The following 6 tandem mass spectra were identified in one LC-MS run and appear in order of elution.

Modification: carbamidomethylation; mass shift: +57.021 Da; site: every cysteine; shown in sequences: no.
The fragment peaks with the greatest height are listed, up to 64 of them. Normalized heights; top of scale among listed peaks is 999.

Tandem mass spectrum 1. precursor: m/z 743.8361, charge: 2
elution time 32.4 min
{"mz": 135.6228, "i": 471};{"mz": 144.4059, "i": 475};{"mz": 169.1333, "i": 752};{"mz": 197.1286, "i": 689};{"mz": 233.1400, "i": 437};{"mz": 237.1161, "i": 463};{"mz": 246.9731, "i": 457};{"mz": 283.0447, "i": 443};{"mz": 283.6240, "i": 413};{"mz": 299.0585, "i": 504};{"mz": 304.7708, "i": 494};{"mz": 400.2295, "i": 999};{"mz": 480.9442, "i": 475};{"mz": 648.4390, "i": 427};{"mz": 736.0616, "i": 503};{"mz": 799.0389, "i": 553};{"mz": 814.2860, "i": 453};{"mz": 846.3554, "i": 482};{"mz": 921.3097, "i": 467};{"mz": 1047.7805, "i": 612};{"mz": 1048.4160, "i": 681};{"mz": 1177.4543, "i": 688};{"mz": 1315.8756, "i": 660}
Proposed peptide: IPVESDTDDDGAPR (probable)
Chemical formula: C60H95N17O27; Mass error: -0.5 ppm; Protein's organism: Sparus aurata; Order taken from the database: I1-V3, S5-D6, T7-D10, G11-R14
Ion assignments:
400.2295  y4
846.3554  y8
1048.4160  y10
1177.4543  y11

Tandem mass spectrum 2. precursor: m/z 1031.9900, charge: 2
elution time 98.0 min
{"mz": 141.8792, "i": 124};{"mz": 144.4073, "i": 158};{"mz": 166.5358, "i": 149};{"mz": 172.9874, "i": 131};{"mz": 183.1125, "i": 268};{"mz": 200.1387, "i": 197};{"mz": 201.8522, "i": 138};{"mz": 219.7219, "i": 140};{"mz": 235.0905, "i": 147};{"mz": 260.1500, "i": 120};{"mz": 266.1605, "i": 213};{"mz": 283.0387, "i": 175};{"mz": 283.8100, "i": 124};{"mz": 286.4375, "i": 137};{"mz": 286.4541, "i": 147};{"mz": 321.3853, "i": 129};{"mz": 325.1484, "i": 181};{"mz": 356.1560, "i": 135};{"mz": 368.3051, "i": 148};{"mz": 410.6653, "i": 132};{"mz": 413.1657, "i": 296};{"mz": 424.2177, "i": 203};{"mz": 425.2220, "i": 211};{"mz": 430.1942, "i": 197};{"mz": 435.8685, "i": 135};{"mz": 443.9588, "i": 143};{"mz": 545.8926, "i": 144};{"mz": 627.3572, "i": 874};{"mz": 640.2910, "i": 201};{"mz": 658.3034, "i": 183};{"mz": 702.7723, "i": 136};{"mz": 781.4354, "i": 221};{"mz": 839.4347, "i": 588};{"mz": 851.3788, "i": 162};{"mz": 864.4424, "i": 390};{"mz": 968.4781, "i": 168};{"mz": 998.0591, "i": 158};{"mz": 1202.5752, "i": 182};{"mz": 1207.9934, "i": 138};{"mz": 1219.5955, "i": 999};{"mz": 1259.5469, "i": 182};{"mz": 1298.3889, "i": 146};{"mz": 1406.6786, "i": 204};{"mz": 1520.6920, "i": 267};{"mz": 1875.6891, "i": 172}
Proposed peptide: QVDSIDWPSGNPETINYK (probable)
Chemical formula: C91H135N23O32; Mass error: +0.5 ppm; Protein's organism: Sparus aurata; Order taken from the database: Q1-S4, P8-N11, P12-I15, N16-K18
Ion assignments:
424.2177  y3
864.4424  y7
1219.5955  y11
1520.6920  y13
430.1942  b4
658.3034  b6
1202.5752  y11-NH3
325.1484  b3-H2O
413.1657  b4-NH3
640.2910  b6-H2O
200.1387  a2
356.1560  internal-PSGN

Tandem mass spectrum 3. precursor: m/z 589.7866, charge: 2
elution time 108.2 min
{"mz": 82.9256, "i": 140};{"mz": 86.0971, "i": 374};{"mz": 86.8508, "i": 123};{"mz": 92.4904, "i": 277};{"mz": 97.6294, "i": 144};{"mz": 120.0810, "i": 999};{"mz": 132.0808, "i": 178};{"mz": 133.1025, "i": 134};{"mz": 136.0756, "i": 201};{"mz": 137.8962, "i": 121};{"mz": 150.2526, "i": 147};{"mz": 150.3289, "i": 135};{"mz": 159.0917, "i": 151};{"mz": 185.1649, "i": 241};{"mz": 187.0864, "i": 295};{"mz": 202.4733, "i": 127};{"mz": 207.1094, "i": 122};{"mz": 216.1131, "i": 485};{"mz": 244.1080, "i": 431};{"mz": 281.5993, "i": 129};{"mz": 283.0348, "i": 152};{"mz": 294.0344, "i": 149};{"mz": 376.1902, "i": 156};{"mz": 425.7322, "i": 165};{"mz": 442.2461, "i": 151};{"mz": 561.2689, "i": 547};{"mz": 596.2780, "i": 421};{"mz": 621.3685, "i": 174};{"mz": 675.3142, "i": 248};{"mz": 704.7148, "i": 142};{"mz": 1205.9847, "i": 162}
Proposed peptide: GWFINPMGEK (probable)
Chemical formula: C55H79N13O14S; Mass error: -0.3 ppm; Protein's organism: Sparus aurata; Order taken from the database: G1-W2, F3-I4, P6-K10
Ion assignments:
561.2689  y5
675.3142  y6
244.1080  b2
216.1131  a2
86.0971  L/I immonium
120.0810  F immonium
159.0917  W immonium

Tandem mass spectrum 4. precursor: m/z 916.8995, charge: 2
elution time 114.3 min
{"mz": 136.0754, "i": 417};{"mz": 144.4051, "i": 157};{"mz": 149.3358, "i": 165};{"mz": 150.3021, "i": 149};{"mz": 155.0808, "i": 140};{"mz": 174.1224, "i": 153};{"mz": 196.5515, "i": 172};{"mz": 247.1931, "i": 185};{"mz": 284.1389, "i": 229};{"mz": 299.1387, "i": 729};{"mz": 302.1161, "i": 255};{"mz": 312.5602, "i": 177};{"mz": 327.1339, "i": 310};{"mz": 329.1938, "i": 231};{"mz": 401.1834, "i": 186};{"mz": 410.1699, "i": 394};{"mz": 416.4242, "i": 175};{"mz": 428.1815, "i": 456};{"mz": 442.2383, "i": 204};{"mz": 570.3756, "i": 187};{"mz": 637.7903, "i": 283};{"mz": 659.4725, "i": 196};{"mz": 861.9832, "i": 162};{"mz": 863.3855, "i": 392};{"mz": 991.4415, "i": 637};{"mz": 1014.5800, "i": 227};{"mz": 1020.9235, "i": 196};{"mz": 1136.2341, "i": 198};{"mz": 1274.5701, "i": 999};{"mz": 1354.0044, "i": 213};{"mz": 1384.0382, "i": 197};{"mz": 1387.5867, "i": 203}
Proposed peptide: YYTMPWGAGVSMCPGR (probable)
Chemical formula: C81H117N21O22S3; Mass error: +0.0 ppm; Protein's organism: Sparus aurata; Order taken from the database: P5-W6, G7-A8, G9-C13, P14-R16
Ion assignments:
329.1938  y3
863.3855  y8
991.4415  y10
1274.5701  y12
637.7903  y12++
327.1339  b2
428.1815  b3
410.1699  b3-H2O
299.1387  a2
155.0808  internal-PG
284.1389  internal-PW
136.0754  Y immonium

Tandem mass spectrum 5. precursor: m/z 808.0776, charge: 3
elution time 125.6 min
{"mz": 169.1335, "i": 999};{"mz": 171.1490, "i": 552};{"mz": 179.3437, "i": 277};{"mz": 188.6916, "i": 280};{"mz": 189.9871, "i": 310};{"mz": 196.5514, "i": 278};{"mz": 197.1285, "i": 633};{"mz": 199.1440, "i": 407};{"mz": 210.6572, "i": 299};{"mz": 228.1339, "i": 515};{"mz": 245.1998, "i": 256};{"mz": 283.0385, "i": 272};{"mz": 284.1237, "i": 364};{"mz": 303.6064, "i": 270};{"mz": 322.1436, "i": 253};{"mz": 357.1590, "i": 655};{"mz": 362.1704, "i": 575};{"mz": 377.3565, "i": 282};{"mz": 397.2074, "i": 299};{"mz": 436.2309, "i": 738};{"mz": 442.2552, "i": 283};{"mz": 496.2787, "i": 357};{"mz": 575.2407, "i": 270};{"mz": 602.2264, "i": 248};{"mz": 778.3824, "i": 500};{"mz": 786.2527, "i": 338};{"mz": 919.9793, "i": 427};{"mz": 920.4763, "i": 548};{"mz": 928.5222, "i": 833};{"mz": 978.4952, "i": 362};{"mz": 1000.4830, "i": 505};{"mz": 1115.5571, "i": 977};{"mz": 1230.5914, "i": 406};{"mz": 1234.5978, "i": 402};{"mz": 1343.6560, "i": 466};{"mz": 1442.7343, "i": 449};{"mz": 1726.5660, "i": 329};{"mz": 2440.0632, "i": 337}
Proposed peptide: INPVCPADLVIDHSIQVDFNR (probable)
Chemical formula: C106H168N30O33S; Mass error: -0.0 ppm; Protein's organism: Sparus aurata; Order taken from the database: I1-N2, P3-C5, P6-L9, S14-I15, Q16-D18, F19-R21
Ion assignments:
436.2309  y3
778.3824  y6
978.4952  y8
1115.5571  y9
1230.5914  y10
1343.6560  y11
1442.7343  y12
919.9793  y16++
228.1339  b2
284.1237  internal-PAD
357.1590  internal-PVC
362.1704  internal-VDF
397.2074  internal-PADL
496.2787  internal-PADLV
920.4763  y16++ isotope

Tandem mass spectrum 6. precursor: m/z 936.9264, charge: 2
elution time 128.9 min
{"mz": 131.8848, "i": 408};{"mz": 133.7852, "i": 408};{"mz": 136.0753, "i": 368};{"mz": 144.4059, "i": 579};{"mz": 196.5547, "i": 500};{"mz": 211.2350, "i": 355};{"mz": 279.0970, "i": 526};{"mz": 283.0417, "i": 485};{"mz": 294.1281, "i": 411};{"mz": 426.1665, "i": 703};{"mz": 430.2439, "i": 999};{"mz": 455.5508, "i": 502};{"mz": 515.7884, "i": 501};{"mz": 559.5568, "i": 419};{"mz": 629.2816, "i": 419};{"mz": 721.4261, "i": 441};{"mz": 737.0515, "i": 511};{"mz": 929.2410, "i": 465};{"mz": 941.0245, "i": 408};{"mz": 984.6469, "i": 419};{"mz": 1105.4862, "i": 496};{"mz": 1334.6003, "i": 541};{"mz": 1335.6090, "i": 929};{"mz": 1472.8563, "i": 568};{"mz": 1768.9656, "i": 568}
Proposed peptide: YDFLTQEETMANPWK (probable)
Chemical formula: C85H121N19O27S; Mass error: -0.9 ppm; Order taken from the database: Y1-D2, T5-Q6, E7-N12, P13-K15
Ion assignments:
430.2439  y3
1105.4862  y9
1334.6003  y11
279.0970  b2
426.1665  b3
136.0753  Y immonium

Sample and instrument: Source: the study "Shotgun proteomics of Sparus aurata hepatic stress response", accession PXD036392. Sample source (organism): Sparus aurata. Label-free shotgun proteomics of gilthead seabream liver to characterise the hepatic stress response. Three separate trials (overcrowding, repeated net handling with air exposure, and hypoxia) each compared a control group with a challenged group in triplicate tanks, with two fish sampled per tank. Liver proteins extracted in urea/thiourea/CHAPS, cleaned up, SP3 digestion with Trypsin/LysC; 500 ng peptides on nanoLC (50 cm C18 EASY-Spray) coupled to Q Exactive, positive-mode DDA top-10 HCD, label-free. The sample: material: liver; trial: net handling; time: 45 days. The digest was prepared with trypsin. Acquisition was done on Q Exactive.